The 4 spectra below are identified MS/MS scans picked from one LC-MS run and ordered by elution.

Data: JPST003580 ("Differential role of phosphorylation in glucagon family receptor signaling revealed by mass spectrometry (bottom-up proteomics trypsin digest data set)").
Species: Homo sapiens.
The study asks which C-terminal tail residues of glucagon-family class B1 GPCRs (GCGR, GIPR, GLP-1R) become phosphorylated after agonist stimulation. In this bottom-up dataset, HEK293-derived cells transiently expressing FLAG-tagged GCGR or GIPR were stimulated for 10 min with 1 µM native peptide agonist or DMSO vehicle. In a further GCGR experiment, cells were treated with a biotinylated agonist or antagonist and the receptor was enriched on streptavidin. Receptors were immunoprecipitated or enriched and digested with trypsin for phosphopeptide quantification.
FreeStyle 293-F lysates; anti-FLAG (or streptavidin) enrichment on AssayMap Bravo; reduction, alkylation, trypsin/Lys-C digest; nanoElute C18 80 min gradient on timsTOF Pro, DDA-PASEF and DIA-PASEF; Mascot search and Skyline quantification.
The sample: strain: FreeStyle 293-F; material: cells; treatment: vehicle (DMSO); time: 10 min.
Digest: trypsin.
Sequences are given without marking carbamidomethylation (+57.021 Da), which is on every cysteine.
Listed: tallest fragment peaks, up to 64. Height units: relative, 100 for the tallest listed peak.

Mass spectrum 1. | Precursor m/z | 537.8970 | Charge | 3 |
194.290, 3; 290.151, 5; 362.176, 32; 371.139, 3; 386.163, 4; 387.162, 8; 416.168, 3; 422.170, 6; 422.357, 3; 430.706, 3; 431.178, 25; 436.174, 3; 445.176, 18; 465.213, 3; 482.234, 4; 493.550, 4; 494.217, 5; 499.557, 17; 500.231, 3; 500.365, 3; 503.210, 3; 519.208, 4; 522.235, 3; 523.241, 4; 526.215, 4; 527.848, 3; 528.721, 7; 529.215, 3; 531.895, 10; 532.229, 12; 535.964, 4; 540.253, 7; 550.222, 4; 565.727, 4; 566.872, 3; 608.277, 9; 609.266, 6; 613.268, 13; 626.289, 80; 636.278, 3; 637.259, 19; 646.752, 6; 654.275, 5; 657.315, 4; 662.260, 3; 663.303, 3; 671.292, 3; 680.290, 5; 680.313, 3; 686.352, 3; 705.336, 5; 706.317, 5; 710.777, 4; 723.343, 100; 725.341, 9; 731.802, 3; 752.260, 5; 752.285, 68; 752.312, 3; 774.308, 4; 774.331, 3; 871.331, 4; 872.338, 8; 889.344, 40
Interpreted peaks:
482.234 y4
626.289 y6 +SG
723.343 y7 +P
362.176 y7 2+
430.706 y8 2+ +H
613.268 y11 2+ +YSD
499.557 y13 3+ +RD
387.162 b3 +DRD
550.222 b4 +Y
637.259 b5 +S
752.285 b6 +D
889.344 b7 +H
445.176 b7 2+
565.727 b10 2+ +PSG
465.213 y4-NH3
522.235 y5-NH3
608.277 y6-H2O
609.266 y6-NH3
705.336 y7-H2O
706.317 y7-NH3
662.260 y12-NH3 2+
871.331 b7-H2O
436.174 b7-H2O 2+
710.777 b13-NH3 2+
531.895 precursor-H2O 3+
532.229 precursor-H2O 3+ iso1
Putative peptide: DRDYSDHPSGGSYR
Estimated probability: 99%
PTMs: none
Share of listed intensity explained: 73%
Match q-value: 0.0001
Order taken from the database: R2-D3, S9-G10, G11-R14

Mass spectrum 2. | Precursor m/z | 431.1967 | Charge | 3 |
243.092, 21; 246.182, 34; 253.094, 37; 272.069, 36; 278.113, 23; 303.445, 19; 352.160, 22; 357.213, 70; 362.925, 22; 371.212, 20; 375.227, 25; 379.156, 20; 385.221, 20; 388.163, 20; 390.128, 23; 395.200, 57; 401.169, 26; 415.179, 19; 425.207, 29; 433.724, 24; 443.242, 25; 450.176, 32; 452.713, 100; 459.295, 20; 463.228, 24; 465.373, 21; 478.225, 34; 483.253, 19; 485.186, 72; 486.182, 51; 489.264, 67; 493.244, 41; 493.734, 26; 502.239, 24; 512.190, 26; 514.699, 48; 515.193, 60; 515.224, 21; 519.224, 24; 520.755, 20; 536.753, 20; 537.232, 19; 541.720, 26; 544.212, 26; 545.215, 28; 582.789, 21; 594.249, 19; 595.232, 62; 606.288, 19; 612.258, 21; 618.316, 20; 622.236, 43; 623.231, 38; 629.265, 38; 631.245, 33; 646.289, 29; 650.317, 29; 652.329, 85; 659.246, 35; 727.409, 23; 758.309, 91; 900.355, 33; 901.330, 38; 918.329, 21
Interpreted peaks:
246.182 y2 +VK
375.227 y3 +E
489.264 y4 +N
652.329 y5 +Y
395.200 y6 2+ +H
452.713 y7 2+ +D
502.239 y8 2+ +V
388.163 b3 +QCV
357.213 y3-H2O
493.244 y8-H2O 2+
493.734 y8-NH3 2+
272.069 b2-NH3
485.186 b4-H2O
622.236 b5-H2O
623.231 b5-NH3
450.176 b7-H2O 2+
514.699 b8-H2O 2+
515.193 b8-NH3 2+
646.289 precursor 2+
253.094 DH internal
278.113 YN internal
352.160 VDH internal
512.190 CVDH internal
515.224 VDHY internal
544.212 HYNE internal
Putative peptide: QCVDHYNEVK
Estimated probability: 99%
PTMs: only the fixed ones
Share of listed intensity explained: 50%
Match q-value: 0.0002
Order taken from the database: Q1-C2, V9-K10

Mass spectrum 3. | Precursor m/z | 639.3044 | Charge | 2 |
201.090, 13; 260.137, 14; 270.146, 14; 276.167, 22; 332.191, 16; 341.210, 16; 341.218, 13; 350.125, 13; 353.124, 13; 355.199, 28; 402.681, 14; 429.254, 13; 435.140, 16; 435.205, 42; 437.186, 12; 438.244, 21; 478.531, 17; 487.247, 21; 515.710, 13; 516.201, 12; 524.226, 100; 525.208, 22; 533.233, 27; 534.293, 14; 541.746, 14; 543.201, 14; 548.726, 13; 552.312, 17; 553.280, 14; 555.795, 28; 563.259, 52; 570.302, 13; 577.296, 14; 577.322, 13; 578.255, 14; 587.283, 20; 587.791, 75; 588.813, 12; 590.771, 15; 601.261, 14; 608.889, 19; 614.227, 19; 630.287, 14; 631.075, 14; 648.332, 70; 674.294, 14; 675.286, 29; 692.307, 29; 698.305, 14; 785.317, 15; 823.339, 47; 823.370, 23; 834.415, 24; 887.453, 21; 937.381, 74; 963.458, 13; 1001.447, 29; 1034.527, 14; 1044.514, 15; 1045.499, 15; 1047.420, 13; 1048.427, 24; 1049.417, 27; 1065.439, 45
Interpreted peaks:
435.205 y3 +CQK
563.259 y4 +Q
692.307 y5 +E
823.339 y6 +M
937.381 y7 +N
1065.439 y8 +Q
533.233 y8 2+
341.218 b3 +VLQ
674.294 y5-H2O
675.286 y5-NH3
1047.420 y8-H2O
1048.427 y8-NH3
524.226 y8-H2O 2+
698.305 b6-NH3
630.287 precursor-H2O 2+
Putative peptide: VLQNMEQCQK
Estimated probability: 99%
PTMs: only the fixed ones
Share of listed intensity explained: 37%
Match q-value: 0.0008
Order taken from the database: V1-L2, C8-K10

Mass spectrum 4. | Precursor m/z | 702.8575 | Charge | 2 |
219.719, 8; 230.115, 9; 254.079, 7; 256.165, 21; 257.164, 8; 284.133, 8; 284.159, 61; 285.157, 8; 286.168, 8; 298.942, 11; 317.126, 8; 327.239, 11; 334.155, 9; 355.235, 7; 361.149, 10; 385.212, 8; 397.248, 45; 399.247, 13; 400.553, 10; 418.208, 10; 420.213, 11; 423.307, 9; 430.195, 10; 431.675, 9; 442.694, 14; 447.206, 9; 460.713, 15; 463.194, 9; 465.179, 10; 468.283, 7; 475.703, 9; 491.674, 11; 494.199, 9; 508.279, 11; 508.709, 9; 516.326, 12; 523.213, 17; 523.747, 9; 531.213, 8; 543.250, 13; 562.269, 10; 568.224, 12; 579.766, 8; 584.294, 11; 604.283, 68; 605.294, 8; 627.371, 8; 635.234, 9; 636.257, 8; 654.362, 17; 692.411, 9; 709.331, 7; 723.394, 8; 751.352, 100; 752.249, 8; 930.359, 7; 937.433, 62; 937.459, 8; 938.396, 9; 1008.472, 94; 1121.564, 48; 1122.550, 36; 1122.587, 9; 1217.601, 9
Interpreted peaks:
418.208 y3 +NER
604.283 y4 +W
751.352 y5 +F
937.433 y6 +W
1008.472 y7 +A
1121.564 y8 +L
284.159 b3 +(+42.01)-AGI
397.248 b4 +L
468.283 b5 +A
654.362 b6 +W
460.713 y6-NH3 2+
1217.601 y9-NH3
256.165 a3
334.155 WF internal
355.235 GILA internal
Putative peptide: (+42.01)-AGILAWFWNER
Estimated probability: 99%
PTMs: acetylation on the N-terminus
Share of listed intensity explained: 54%
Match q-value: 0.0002
Order taken from the database: A1-I3, N9-R11